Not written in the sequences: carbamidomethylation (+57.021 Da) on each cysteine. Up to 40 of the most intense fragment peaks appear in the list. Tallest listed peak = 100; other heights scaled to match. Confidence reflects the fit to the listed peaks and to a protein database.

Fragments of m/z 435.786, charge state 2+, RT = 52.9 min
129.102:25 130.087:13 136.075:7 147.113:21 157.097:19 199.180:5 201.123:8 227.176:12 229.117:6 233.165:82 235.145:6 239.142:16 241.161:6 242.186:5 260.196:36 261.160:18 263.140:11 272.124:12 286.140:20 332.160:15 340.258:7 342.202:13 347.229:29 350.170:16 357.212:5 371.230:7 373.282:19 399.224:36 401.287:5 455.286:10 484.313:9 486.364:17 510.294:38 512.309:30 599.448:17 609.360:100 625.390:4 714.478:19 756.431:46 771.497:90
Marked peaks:
147.113: y1
260.196: y2
373.282: y3
486.364: y4
599.448: y5
714.478: y6
771.497: y7
157.097: b2
272.124: b3
130.087: y1-NH3
242.186: y2-H2O
129.102: a2
286.140: int GDI
340.258: int IIL
342.202: int DII
399.224: int GDII
455.286: int DIIL
Leading candidate: VGDIILIK 99%
Chemical formula: C41H75N9O11
Monoisotopic mass: 869.5586 Da
Matched intensity: 44%
Source protein: Phospholipid-transporting ATPase, putative (PF3D7_1223400, Q8I5I3)
Protein positions: 164-171
Organism: Plasmodium falciparum
Order taken from the database: none

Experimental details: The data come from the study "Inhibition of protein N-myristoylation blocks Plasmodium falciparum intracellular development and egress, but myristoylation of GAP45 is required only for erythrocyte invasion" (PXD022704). The biological material was derived from Plasmodium falciparum 3D7. The sample: strain: 3D7; material: schizont-stage parasites (saponin-lysed infected erythrocytes); treatment: vehicle (DMSO); time: 11 hours labelling, 34 to 45 hours post-invasion; medium: RPMI 1640 with Albumax II; extract: YnMyr-labelled proteins, neutravidin enriched. Peptides were generated by digestion with trypsin. Which instrument? Q Exactive.